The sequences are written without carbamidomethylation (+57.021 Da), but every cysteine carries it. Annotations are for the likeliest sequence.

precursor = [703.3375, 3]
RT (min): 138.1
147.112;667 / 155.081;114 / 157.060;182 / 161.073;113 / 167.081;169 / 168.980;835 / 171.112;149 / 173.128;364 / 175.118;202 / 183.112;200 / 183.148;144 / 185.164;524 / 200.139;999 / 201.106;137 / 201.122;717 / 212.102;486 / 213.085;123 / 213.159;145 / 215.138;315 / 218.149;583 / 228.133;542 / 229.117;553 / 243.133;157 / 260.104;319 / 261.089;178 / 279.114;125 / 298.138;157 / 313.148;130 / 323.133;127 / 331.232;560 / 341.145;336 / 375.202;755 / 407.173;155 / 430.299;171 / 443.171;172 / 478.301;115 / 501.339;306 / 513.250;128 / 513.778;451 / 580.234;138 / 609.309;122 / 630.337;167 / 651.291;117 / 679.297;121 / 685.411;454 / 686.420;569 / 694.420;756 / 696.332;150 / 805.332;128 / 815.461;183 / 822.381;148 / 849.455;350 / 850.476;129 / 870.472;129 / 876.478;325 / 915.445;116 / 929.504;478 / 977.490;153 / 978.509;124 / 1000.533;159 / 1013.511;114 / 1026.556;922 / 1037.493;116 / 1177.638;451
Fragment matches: 200.139 is a(2), 1026.556 is y(10), 375.202 is b(3), 201.122 is y(2)-NH3, 147.112 is y(1), 218.149 is y(2), 686.420 is y(7), 331.232 is y(3), 228.133 is b(2), 185.164 is internal VI-CO, 212.102 is internal PN, 929.504 is y(9), 513.778 is y(10)++, 341.145 is internal EPN, 260.104 is internal MQ, 501.339 is y(5), 815.461 is y(8), 261.089 is internal ME, 430.299 is y(4), 407.173 is internal FMQ, 171.112 is internal AV, 213.159 is internal VI, 805.332 is b(7)-NH3, 323.133 is internal EPN-H2O, 279.114 is internal FM
Best hit: NLFMQMGMEPNENAAVIAK [very strong]
Modified residues: none
Formula: C90H146N24O28S3
Precursor error: +0.3 ppm
Explained intensity: 55%
Bonds covered: 11 of 18
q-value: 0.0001
Organism: Macaca mulatta
Residues whose order the peaks leave open: N1-L2, M4-E9, N13-A14

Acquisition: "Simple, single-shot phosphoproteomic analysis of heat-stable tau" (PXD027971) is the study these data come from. The study's record names Macaca mulatta and Rattus norvegicus. Experimental condition: material: dorsolateral prefrontal cortex; time: 15.5 years of age; age group: young; extract: heat-stable fraction, total lysate (unenriched). Digestion was done with trypsin. Instrument: Q Exactive.